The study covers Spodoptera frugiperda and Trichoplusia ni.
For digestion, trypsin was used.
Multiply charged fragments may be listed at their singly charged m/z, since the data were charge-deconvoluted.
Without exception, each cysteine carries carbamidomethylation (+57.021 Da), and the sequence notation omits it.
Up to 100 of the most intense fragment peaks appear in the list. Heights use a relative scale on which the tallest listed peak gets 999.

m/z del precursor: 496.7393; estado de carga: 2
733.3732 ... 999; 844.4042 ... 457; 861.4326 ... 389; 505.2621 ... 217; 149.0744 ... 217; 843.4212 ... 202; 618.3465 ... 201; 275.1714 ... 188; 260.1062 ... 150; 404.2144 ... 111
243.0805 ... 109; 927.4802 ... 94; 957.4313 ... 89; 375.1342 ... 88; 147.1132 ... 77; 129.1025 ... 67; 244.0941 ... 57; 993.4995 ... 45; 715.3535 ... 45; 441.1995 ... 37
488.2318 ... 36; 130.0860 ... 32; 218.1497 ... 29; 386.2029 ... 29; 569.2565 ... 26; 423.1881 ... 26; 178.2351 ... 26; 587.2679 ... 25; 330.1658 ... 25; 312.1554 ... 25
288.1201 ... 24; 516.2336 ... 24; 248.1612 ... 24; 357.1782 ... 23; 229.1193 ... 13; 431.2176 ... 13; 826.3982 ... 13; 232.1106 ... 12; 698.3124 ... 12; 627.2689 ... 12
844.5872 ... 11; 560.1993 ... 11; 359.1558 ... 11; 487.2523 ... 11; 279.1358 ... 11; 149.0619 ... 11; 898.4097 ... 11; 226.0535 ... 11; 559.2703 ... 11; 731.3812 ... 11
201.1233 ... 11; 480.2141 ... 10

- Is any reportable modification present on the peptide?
  No, none.

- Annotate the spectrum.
  147.11 y1+ | 218.15 y2+ | 275.17 y3+ | 404.21 y4+ | 505.26 y5+ | 618.35 y6+ | 733.37 y7+ | 861.43 y8+ | 431.22 y8++ | 260.11 b2+ | 375.13 b3+ | 129.10 y1-H2O+ | 130.09 y1-NH3+ | 201.12 y2-NH3+ | 386.20 y4-H2O+ | 487.25 y5-H2O+ | 843.42 y8-H2O+ | 844.40 y8-NH3+ | 243.08 b2-NH3+ | 232.11 a2+ | 488.23 prec-NH3++ | 229.12 int DL | 244.09 int QD | 288.12 int TEG | 312.16 int DLT-H2O | 330.17 int DLT | 357.18 int QDL | 359.16 int TEGA

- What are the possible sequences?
  MQDLTEGAK
Estimated probability: 99%
Other possibilities: none

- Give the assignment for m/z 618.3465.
  m/z 618.3465 = y6+; the last 6 residues (LTEGAK), charge 1+.

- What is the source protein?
  Eukaryotic translation initiation factor 5 (LOC118267830, A0A9R0DP28, Spodoptera frugiperda), residues 238 to 246; the same sequence is also encoded elsewhere (other genes: 2).

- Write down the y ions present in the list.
  y1, y2, y3, y4, y5, y6, y7 and y8.

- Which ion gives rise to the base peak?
  The annotation at m/z 733.3732 is y7+, which stands for the last 7 residues (DLTEGAK), charge 1+.